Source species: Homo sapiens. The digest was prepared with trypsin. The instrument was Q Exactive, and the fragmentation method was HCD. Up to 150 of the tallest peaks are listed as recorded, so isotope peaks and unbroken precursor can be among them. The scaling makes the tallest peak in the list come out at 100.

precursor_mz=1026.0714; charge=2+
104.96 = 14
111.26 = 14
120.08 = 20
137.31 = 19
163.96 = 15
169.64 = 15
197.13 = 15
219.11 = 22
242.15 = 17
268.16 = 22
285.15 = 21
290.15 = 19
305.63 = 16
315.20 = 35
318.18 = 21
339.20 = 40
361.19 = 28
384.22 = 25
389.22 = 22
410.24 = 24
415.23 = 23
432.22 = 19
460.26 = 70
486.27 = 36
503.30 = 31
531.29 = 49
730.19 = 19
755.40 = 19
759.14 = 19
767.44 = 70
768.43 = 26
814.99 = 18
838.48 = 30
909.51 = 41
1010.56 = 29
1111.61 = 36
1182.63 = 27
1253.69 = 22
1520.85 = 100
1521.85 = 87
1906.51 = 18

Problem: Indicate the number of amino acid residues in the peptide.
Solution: The peptide has 24 residues.

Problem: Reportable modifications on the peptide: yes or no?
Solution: None to report.

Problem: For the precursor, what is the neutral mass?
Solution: 2050.128 Da, from (m/z − 1.00728) × 2.

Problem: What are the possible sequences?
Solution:
* AFVAAAPVAAATTAAPAAAAAPAK - 99%

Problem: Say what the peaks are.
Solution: 1520.85 (y18), 1521.85 (y18 13C), 460.26 (b5), 767.44 (y9), 531.29 (b6), 909.51 (y11), 339.20 (int. AAPV), 1111.61 (y13), 315.20 (y3), 503.30 (a6), 838.48 (y10), 1010.56 (y12), 1182.63 (y14), 768.43 (y9 13C), 410.24 (int. PVAAA), 389.22 (b4), 268.16 (int. APV), 1253.69 (y15), 219.11 (b2), 285.15 (int. AAAA), 318.18 (b3), 120.08 (F immonium), 242.15 (int. VAA), 197.13 (int. PV)